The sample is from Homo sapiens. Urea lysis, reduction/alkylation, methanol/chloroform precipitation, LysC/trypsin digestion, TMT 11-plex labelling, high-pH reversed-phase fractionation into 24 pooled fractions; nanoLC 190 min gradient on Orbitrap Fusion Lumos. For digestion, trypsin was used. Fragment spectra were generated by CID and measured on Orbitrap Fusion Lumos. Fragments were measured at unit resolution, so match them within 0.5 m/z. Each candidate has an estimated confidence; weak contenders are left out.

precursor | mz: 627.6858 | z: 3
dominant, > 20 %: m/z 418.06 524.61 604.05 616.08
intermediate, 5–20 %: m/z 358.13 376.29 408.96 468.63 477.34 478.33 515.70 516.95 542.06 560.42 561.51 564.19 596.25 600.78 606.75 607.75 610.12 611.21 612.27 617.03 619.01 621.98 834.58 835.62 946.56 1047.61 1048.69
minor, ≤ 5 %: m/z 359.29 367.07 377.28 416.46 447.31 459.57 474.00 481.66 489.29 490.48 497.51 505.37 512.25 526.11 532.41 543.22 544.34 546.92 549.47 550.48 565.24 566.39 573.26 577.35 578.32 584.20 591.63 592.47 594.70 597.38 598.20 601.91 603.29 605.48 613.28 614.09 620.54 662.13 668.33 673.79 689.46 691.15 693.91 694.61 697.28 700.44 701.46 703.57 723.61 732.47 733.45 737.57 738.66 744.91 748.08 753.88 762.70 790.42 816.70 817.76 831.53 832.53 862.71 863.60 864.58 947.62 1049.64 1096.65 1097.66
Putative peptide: [TMT6plex]-SLSSQVDTPIM[Oxidation]TK[TMT6plex]
Match confidence: 99%
Theoretical neutral mass: 1880.0331 Da | Precursor mass error: +1.3 ppm | Intensity explained: 26% | Cleavages seen: 6 of 12 | Source protein: Ewing's tumor-associated antigen 1 (ETAA1, Q9NY74) | Position in protein: 342-354 | Order taken from the database: S1-Q5, P9-M11
What each peak is:
376.29  y1
377.28  y1 isotope
418.06  y5(2+)
468.63  y6(2+)
477.34  y2
516.95  y7-H2O(2+)
524.61  b8(2+)
621.98  precursor-H2O(3+)
732.47  b5
831.53  b6
834.58  y5
946.56  b7
947.62  b7 isotope
1047.61  b8